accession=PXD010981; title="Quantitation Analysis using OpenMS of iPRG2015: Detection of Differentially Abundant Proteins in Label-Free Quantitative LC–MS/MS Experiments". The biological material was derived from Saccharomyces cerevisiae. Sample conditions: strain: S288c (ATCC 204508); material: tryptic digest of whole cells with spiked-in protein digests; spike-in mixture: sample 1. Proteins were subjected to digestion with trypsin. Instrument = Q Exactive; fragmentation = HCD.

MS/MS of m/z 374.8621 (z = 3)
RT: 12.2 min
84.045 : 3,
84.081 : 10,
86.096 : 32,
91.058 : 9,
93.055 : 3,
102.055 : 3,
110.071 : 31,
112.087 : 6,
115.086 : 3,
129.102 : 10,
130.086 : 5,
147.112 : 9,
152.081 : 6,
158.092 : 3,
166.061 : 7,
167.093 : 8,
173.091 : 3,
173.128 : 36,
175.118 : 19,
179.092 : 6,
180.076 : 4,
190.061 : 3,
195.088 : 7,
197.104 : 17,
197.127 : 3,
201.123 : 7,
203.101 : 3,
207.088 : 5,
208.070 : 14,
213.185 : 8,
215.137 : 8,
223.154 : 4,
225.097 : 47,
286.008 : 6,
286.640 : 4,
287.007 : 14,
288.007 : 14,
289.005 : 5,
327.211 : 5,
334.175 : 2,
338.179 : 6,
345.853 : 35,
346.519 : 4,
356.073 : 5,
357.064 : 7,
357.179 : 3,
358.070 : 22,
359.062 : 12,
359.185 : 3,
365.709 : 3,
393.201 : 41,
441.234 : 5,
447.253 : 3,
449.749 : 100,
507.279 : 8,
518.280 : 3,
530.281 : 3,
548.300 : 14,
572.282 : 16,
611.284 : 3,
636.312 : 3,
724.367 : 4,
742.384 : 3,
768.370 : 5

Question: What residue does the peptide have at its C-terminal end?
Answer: R, that is, arginine.

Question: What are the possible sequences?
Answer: SHLGRPNGER
Estimated confidence: 99%

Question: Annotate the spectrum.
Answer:
  175.12 y1+
  572.28 y5+
  286.64 y5++
  393.20 y7++
  449.75 y8++
  518.28 y9++
  345.85 y9+++
  225.10 b2+
  338.18 b3+
  158.09 y1-NH3+
  768.37 y7-NH3+
  441.23 y8-NH3++
  207.09 b2-H2O+
  197.10 a2+
  327.21 internal LGR
  84.05 immonium E-H2O
  86.10 immonium L/I
  102.06 immonium E
  110.07 immonium H
  112.09 immonium R-NH3